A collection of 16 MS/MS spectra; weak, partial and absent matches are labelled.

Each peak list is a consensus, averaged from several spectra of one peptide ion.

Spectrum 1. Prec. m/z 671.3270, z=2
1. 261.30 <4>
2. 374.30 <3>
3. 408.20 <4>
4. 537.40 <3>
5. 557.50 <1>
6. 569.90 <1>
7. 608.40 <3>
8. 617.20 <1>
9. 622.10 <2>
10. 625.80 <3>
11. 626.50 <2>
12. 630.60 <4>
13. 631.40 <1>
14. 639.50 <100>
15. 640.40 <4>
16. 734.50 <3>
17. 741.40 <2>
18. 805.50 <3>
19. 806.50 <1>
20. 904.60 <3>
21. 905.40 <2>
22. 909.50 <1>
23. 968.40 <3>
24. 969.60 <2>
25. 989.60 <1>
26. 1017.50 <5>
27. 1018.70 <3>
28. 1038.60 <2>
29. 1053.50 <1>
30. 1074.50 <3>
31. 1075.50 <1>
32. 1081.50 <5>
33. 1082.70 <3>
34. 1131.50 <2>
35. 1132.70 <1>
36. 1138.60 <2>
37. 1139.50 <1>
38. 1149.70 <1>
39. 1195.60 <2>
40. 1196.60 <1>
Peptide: M[Oxidation]RETAEAYLGGK
Confidence: 90%
Other possibilities: none
Identified fragments:
- 261.30: y3
- 374.30: y4
- 537.40: y5
- 608.40: y6
- 734.50: b6
- 805.50: b7
- 806.50: b7 13C
- 968.40: b8
- 969.60: b8 13C
- 1081.50: b9
- 1082.70: b9 13C
- 1138.60: b10
- 1139.50: b10 13C
- 1195.60: b11
- 1196.60: b11 13C

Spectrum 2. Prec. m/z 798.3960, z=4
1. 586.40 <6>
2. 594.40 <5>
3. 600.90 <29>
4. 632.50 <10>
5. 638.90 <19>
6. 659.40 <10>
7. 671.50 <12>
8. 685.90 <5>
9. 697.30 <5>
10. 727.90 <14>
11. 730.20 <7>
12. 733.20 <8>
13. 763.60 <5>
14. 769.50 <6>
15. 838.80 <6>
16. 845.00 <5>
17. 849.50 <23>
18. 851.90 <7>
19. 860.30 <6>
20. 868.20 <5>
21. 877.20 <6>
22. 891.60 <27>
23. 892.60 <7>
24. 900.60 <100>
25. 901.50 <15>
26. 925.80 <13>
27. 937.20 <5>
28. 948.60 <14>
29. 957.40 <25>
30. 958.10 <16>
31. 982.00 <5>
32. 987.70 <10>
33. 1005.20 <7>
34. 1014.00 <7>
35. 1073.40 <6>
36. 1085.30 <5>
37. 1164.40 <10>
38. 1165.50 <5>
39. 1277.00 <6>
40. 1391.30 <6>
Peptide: LVGEFIESEC[Carbamidomethyl]INPTFIIGHPQM[Oxidation]M[Oxidation]SPLAK
Confidence: 90%
Other possibilities: none
Identified fragments:
- 586.40: y10++
- 600.90: y16+++
- 638.90: y17+++
- 659.40: b6
- 671.50: y12++
- 727.90: y13++
- 851.90: y15++
- 891.60: y16-H2O++
- 900.60: y16++
- 948.60: y17-H2O++
- 957.40: y17++
- 982.00: b17++
- 1005.20: y18-H2O++
- 1014.00: y18++
- 1164.40: b10
- 1165.50: b10 13C

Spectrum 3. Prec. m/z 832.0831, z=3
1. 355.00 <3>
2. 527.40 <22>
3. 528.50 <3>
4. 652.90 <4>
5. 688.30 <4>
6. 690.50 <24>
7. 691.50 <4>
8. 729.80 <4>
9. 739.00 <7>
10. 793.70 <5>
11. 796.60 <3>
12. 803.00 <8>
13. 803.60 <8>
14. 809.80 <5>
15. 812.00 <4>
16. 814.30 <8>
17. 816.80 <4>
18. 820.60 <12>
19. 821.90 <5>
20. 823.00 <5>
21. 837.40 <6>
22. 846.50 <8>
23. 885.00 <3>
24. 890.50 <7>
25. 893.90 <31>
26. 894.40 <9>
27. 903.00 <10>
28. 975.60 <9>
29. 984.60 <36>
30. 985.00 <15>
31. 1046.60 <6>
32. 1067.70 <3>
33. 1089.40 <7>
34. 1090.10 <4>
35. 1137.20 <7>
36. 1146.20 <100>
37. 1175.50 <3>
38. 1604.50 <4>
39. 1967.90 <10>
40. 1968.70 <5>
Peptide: SPAEAFNETVEEATQSLYPLIGK
Confidence: 90%
Other possibilities: none
Identified fragments:
- 527.40: y5
- 528.50: y5 13C
- 652.90: b12++
- 688.30: b13++
- 690.50: y6
- 691.50: y6 13C
- 729.80: b14-H2O++
- 739.00: b14++
- 803.00: b15++
- 803.60: y7
- 837.40: b16-H2O++
- 890.50: y8
- 893.90: b17-H2O++
- 903.00: b17++
- 975.60: b18-H2O++
- 984.60: b18++
- 1046.60: b10
- 1137.20: b21-H2O++
- 1146.20: b21++
- 1175.50: b11
- 1967.90: b18

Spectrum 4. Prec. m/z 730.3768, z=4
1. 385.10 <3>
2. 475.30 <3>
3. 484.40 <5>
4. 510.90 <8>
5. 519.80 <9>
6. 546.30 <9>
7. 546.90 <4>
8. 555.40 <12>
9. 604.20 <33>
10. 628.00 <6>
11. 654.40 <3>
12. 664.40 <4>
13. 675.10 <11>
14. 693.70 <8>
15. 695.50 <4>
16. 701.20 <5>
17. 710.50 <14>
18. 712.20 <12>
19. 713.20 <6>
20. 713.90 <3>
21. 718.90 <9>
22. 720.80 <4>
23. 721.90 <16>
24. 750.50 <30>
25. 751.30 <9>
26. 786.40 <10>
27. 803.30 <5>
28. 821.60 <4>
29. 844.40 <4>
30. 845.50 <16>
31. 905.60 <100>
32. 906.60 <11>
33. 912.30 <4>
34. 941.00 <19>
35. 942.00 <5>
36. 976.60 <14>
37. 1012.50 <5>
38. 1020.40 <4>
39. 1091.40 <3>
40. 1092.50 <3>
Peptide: LATVPSGGAAAAAAPAAAGGAAPAAEEAAKEEAK
Confidence: 90%
Other possibilities: none
Identified fragments:
- 385.10: b4
- 519.80: b13++
- 555.40: b14++
- 604.20: y5
- 675.10: b17++ or y23+++
- 710.50: b18++
- 721.90: y15++
- 750.50: y16++
- 821.60: y18++
- 845.50: y30+++
- 905.60: y20++
- 912.30: y32+++
- 941.00: y21++
- 976.60: y22++

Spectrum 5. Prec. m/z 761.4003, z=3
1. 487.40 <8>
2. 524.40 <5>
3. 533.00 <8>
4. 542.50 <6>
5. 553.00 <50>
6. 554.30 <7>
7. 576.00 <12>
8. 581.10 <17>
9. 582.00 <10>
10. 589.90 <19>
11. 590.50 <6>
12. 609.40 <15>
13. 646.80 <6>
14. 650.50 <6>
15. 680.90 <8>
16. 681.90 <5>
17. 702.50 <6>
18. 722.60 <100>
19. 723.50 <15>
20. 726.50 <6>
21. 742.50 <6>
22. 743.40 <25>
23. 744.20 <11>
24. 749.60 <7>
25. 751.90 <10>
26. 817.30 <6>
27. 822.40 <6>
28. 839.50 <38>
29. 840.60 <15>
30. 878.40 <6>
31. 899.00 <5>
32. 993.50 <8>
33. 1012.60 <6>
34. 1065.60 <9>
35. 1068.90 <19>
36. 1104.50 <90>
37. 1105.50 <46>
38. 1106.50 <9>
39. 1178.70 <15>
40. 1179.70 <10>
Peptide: Q[Gln->pyro-Glu]GKSKTILQHLSEAWRCWK
Confidence: 90%
Other possibilities: none
Identified fragments:
- 553.00: b10++
- 589.90: y9++
- 609.40: b11++
- 722.60: y11++
- 726.50: b7
- 839.50: b8
- 840.60: b8 13C
- 993.50: y16++
- 1065.60: y8
- 1068.90: b18++
- 1104.50: b10
- 1105.50: b10 13C
- 1178.70: y9
- 1179.70: y9 13C

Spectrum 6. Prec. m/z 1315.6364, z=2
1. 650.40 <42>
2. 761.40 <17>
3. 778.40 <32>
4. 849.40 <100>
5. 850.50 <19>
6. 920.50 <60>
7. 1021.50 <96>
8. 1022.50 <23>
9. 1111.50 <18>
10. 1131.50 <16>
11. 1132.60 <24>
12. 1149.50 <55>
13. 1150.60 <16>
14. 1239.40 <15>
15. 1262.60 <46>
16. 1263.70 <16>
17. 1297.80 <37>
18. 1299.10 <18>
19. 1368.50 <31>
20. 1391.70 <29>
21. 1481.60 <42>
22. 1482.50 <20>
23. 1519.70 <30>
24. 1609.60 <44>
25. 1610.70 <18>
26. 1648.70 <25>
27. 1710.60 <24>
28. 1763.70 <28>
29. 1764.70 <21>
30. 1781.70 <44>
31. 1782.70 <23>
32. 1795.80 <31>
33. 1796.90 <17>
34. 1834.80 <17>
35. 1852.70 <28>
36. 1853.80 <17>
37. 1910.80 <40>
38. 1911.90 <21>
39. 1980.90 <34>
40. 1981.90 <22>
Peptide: LC[Carbamidomethyl]YVALDFEQELQTAAQSSSLEK
Confidence: 99%
Other possibilities: none
Identified fragments:
- 650.40: y6
- 761.40: y7-NH3
- 778.40: y7
- 849.40: y8
- 850.50: y8 13C
- 920.50: y9
- 1021.50: y10
- 1022.50: y10 13C
- 1111.50: b9
- 1131.50: y11-H2O
- 1149.50: y11
- 1150.60: y11 13C
- 1239.40: b10
- 1262.60: y12
- 1263.70: y12 13C
- 1368.50: b11
- 1391.70: y13
- 1481.60: b12
- 1482.50: b12 13C
- 1519.70: y14
- 1609.60: b13
- 1610.70: b13 13C
- 1648.70: y15
- 1710.60: b14
- 1763.70: b15-H2O
- 1781.70: b15
- 1782.70: b15 13C
- 1795.80: y16
- 1796.90: y16 13C
- 1834.80: b16-H2O
- 1852.70: b16
- 1853.80: b16 13C
- 1910.80: y17
- 1911.90: y17 13C
- 1980.90: b17
- 1981.90: b17 13C

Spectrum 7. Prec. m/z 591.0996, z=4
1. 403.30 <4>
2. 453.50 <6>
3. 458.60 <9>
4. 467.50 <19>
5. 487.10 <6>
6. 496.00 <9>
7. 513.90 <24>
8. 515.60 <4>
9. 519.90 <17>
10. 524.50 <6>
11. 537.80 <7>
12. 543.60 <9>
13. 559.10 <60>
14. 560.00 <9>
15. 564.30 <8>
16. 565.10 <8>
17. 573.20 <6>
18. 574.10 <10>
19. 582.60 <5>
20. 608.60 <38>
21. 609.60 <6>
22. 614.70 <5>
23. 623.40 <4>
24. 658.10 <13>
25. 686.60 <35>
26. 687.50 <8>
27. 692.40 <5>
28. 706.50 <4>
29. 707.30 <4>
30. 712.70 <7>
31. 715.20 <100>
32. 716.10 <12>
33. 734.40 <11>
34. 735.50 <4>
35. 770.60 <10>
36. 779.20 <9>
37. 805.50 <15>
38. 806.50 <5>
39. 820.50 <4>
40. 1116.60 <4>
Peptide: LLGHVTIAQGGVVPNINAHLLPK
Confidence: 99%
Other possibilities: none
Identified fragments:
- 467.50: b9++
- 496.00: b10++
- 519.90: y15+++
- 524.50: b11++
- 543.60: y16+++
- 559.10: y10++
- 574.10: b12++
- 608.60: y11++
- 623.40: b13++
- 658.10: y12++
- 686.60: y13++
- 715.20: y14++
- 734.40: b7
- 735.50: b7 13C
- 779.20: y15++
- 805.50: b8
- 806.50: b8 13C
- 1116.60: y10

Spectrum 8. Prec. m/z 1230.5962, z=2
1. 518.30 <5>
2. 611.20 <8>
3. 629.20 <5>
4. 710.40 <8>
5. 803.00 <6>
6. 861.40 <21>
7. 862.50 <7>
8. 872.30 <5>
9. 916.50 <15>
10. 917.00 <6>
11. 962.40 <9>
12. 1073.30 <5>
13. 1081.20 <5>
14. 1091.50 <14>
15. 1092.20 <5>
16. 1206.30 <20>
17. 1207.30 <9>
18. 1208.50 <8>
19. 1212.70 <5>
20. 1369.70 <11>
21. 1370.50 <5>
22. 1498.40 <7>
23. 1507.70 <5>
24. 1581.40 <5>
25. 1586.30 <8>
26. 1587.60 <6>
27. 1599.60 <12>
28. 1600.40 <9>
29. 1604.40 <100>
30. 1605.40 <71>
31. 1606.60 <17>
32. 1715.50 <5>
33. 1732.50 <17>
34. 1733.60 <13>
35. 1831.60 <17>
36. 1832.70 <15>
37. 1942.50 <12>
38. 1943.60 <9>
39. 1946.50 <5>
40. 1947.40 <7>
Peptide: SLVTLDVKPWDDETPMDELEK
Confidence: 99%
Other possibilities: none
Identified fragments:
- 518.30: y4
- 611.20: b6-H2O
- 629.20: b6
- 710.40: b7-H2O
- 803.00: y13++
- 861.40: y7
- 862.50: y7 13C
- 916.50: y15++
- 962.40: y8
- 1073.30: y9-H2O
- 1081.20: y18++
- 1091.50: y9
- 1206.30: y10
- 1207.30: y10 13C
- 1369.70: b12
- 1370.50: b12 13C
- 1498.40: b13
- 1581.40: b14-H2O
- 1586.30: y13-H2O
- 1587.60: y13-NH3
- 1599.60: b14
- 1600.40: b14 13C
- 1604.40: y13
- 1605.40: y13 13C
- 1715.50: y14-NH3
- 1732.50: y14
- 1733.60: y14 13C
- 1831.60: y15
- 1832.70: y15 13C
- 1942.50: b17
- 1943.60: b17 13C
- 1946.50: y16
- 1947.40: y16 13C

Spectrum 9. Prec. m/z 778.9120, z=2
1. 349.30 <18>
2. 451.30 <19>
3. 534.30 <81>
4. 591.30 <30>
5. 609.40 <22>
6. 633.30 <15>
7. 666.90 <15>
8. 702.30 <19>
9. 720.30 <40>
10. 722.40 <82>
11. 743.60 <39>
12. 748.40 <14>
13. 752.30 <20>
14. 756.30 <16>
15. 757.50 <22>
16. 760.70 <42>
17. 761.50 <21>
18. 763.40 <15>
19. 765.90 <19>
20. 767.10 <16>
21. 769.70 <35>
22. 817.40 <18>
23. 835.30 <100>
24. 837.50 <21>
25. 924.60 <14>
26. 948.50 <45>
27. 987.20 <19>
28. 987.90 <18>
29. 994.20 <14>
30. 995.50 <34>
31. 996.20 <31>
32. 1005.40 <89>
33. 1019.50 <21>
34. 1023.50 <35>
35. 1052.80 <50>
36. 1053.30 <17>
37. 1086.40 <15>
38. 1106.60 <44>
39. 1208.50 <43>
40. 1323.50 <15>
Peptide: Q[Gln->pyro-Glu]LLLSAIDSVNADSK
Confidence: 99%
Other possibilities: none
Identified fragments:
- 349.30: y3
- 451.30: b4
- 534.30: y5
- 591.30: b6-H2O
- 609.40: b6
- 633.30: y6
- 666.90: y13++
- 702.30: y7-H2O
- 720.30: y7
- 722.40: b7
- 769.70: prec-H2O++
- 817.40: y8-H2O
- 835.30: y8
- 837.50: b8
- 924.60: b9
- 948.50: y9
- 1019.50: y10
- 1023.50: b10
- 1106.60: y11

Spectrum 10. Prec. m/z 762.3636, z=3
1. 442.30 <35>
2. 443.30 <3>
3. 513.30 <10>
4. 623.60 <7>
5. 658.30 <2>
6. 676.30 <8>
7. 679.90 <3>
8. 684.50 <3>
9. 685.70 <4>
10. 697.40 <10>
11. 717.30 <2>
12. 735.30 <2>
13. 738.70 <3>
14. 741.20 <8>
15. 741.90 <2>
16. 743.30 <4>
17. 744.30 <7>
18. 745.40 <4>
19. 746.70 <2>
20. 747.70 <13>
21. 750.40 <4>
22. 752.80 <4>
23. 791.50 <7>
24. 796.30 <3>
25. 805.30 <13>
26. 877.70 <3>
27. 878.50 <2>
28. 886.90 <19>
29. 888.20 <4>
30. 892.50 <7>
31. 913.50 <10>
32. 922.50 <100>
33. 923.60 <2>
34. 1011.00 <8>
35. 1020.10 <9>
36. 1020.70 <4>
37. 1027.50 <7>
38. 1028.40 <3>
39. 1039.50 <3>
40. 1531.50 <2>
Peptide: M[Oxidation]VPSKPMC[Carbamidomethyl]VEAFTDYAPLGR
Confidence: 80%
Other possibilities: MVPSKPM[Oxidation]C[Carbamidomethyl]VEAFTDYAPLGR (prob. 10%)
Positional isomers that this scan does not fully resolve.
Identified fragments, taking the likeliest candidate:
- 442.30: y4
- 443.30: y4 13C
- 513.30: y5
- 658.30: y6-H2O
- 676.30: y6
- 697.40: b12++
- 741.20: y13-H2O++ or y13-NH3++
- 747.70: b13++
- 791.50: y7
- 805.30: b14++
- 886.90: b15++
- 892.50: y8
- 913.50: b16-H2O++
- 922.50: b16++
- 1011.00: y18-H2O++
- 1020.10: y18++
- 1027.50: b18++
- 1039.50: y9

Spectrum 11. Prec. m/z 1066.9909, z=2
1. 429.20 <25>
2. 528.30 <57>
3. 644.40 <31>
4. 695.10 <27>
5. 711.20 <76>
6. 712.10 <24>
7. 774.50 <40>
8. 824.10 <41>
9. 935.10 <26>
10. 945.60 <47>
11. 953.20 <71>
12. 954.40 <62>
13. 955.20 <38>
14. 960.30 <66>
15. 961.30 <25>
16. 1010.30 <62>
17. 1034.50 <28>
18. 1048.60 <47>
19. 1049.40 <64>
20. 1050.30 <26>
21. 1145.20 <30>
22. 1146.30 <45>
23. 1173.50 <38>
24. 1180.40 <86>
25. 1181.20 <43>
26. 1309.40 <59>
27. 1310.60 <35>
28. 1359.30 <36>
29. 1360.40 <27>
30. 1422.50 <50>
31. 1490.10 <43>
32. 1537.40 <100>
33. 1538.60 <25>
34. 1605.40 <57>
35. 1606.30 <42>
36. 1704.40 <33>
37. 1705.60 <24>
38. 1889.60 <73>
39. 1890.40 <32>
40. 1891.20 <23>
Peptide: Q[Gln->pyro-Glu]LHSFDLEGYWMDVGQPK
Confidence: 99%
Other possibilities: none
Identified fragments:
- 429.20: y4
- 528.30: y5
- 711.20: b6
- 712.10: b6 13C
- 774.50: y7
- 824.10: b7
- 935.10: b8-H2O
- 953.20: b8
- 960.30: y8
- 961.30: y8 13C
- 1010.30: b9
- 1173.50: b10
- 1180.40: y10
- 1309.40: y11
- 1310.60: y11 13C
- 1359.30: b11
- 1360.40: b11 13C
- 1422.50: y12
- 1537.40: y13
- 1538.60: y13 13C
- 1605.40: b13
- 1606.30: b13 13C
- 1704.40: b14
- 1705.60: b14 13C
- 1889.60: b16
- 1890.40: b16 13C

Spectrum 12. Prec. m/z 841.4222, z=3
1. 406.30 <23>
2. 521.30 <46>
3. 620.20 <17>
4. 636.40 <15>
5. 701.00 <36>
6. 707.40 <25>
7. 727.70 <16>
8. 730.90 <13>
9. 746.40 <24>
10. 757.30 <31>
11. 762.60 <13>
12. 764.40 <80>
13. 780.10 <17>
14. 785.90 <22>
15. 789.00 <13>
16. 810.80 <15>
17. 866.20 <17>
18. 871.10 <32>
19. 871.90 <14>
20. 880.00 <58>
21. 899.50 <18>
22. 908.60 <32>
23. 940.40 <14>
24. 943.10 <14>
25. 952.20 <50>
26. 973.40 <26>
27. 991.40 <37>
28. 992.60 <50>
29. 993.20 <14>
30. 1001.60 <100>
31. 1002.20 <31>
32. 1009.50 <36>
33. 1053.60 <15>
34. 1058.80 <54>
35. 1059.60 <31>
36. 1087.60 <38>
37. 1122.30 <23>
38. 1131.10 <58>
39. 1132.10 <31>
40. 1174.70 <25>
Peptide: SLDHVIQFLFAELGTSGSVDGSSR
Confidence: 99%
Other possibilities: none
Identified fragments:
- 406.30: y4
- 521.30: y5
- 620.20: y6
- 636.40: b11++
- 701.00: b12++
- 707.40: y7
- 746.40: y8-H2O
- 757.30: b13++
- 764.40: y8
- 785.90: b14++
- 871.10: b16-H2O++
- 880.00: b16++
- 899.50: b17-H2O++
- 908.60: b17++
- 940.40: b8
- 943.10: b18-H2O++
- 952.20: b18++
- 1001.60: b19++
- 1009.50: y11
- 1053.60: b9
- 1087.60: b21++
- 1122.30: b22-H2O++
- 1131.10: b22++
- 1174.70: b23++

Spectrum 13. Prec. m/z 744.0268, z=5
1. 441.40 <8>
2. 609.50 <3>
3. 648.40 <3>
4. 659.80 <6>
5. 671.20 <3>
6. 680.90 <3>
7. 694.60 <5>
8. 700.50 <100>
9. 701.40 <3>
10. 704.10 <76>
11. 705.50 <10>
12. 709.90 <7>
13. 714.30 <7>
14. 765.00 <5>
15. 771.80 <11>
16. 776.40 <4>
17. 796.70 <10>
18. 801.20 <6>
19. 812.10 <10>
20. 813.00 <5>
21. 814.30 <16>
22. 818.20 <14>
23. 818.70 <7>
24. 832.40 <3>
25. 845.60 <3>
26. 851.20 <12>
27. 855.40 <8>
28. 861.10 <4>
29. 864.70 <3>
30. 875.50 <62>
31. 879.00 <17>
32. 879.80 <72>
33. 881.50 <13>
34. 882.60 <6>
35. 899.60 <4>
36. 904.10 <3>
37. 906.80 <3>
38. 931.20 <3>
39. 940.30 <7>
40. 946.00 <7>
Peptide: NSPFAVIAHVTKPIIGLQFHPEVTHTPLGLQLIK
Confidence: 60%
Other possibilities: none
Identified fragments:
- 441.40: y8++
- 818.20: y22+++
- 879.80: b17++
- 881.50: y8
- 882.60: y8 13C

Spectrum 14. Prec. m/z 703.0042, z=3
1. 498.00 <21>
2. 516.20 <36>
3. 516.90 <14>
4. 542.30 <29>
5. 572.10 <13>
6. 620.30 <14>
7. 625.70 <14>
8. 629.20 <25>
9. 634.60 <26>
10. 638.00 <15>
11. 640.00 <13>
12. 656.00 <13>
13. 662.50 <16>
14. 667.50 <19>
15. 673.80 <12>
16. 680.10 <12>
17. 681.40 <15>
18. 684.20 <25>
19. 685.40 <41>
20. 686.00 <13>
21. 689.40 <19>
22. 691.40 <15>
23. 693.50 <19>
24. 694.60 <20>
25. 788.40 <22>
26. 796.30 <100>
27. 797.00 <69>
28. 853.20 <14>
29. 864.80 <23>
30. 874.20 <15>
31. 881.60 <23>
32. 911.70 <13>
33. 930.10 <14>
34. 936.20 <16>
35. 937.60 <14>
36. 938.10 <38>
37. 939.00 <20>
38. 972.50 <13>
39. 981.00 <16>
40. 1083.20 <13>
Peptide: MTLGLPVQAIM[Oxidation]NC[Carbamidomethyl]ADNSGAK
Confidence: 90%
Other possibilities: none
Identified fragments:
- 516.20: b5
- 542.30: y10++
- 634.60: y12++ or b12-H2O++
- 796.30: y15++
- 853.20: y16++
- 881.60: y17++
- 936.20: y9
- 938.10: y18++
- 981.00: b19++
- 1083.20: y10

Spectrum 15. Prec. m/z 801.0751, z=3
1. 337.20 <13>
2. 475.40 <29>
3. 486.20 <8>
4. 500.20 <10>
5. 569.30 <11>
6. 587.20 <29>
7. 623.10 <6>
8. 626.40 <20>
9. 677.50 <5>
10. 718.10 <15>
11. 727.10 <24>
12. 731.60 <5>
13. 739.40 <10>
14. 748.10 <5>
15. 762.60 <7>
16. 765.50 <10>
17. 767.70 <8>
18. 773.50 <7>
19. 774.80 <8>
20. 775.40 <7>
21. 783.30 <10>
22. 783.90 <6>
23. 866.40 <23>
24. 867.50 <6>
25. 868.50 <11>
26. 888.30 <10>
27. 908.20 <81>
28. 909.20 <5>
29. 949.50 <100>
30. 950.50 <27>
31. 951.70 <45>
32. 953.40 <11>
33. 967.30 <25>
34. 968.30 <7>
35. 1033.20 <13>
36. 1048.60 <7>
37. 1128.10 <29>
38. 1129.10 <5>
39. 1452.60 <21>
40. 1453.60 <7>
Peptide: Q[Gln->pyro-Glu]PQYSPLAVEEQVPLIYC[Carbamidomethyl]GVK
Confidence: 90%
Other possibilities: none
Identified fragments:
- 337.20: b3
- 475.40: y8++
- 500.20: b4
- 569.30: b5-H2O
- 587.20: b5
- 626.40: y5
- 677.50: b12++
- 718.10: y12++ or b13-H2O++
- 727.10: b13++
- 739.40: y6
- 767.70: y13++
- 775.40: b14++
- 868.50: b8
- 888.30: b16++
- 908.20: y16++
- 949.50: y8
- 950.50: y8 13C
- 951.70: y17++
- 967.30: b9
- 968.30: b9 13C
- 1033.20: y18++
- 1048.60: y9
- 1128.10: b20++
- 1452.60: b13
- 1453.60: b13 13C

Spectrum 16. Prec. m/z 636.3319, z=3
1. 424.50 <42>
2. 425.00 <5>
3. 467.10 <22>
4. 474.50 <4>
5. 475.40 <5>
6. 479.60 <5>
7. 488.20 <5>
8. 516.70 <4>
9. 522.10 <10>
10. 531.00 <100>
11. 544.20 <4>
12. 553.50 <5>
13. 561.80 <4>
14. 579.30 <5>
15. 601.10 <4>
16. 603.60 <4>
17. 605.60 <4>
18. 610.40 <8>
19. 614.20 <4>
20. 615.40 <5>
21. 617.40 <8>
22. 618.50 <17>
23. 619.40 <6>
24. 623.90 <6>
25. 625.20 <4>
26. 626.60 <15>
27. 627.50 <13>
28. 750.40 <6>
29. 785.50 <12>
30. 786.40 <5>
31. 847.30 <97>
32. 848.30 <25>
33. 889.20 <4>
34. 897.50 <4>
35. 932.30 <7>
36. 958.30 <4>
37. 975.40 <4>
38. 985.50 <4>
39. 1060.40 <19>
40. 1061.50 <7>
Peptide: LGLRPTFFQPNSEWSK
Confidence: 90%
Other possibilities: none
Identified fragments:
- 424.50: y7++
- 467.10: b8++
- 488.20: y8++
- 522.10: b9-H2O++ or b9-NH3++
- 531.00: b9++
- 561.80: y9++
- 579.30: b10++
- 750.40: y6
- 785.50: b7
- 786.40: b7 13C
- 847.30: y7
- 848.30: y7 13C
- 897.50: y15++
- 975.40: y8
- 1060.40: b9
- 1061.50: b9 13C

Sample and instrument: The sample analysed here came from Schizosaccharomyces pombe. The technique used to fragment the peptides was CID. MS2 resolution: low (0.5 m/z tolerance).